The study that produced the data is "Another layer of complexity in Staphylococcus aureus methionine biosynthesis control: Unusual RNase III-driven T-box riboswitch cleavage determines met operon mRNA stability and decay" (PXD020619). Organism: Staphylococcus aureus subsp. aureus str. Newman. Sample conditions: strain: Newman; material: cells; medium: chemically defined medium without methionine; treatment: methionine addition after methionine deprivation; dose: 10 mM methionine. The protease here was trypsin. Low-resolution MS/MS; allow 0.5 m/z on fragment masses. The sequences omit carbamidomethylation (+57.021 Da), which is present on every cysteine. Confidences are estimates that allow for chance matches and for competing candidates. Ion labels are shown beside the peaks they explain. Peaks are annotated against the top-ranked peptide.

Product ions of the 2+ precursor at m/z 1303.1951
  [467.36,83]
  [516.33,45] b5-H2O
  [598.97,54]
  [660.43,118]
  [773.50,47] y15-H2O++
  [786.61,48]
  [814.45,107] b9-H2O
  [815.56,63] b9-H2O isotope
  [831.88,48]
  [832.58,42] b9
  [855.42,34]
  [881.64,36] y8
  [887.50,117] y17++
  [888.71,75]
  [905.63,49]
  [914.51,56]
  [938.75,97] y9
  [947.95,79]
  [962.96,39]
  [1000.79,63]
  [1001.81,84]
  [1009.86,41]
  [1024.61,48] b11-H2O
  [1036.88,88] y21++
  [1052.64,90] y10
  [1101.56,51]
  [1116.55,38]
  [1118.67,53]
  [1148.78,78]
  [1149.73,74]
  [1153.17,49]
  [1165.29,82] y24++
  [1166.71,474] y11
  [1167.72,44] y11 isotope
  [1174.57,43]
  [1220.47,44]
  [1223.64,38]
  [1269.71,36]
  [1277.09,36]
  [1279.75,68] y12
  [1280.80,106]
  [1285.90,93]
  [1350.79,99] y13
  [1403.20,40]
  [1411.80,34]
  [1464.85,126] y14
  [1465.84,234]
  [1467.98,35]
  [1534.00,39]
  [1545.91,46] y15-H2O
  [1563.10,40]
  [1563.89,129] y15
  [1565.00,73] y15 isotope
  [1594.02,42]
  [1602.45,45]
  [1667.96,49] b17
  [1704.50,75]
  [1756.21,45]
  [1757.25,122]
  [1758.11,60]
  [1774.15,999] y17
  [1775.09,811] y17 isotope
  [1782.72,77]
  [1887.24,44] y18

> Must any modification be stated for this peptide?
Yes. Modification list: a heavy SILAC label on K26.

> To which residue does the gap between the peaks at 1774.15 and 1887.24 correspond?
The residue mass of leucine or isoleucine (L/I) is 113.08, which matches the gap of 113.09.

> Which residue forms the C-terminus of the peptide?
K, that is, lysine.

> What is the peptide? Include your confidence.
FEASVAGGIPIVNAINNGLNANNISK[Label:13C(6)15N(2)] (confidence 99%)

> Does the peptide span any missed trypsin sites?
No site was missed.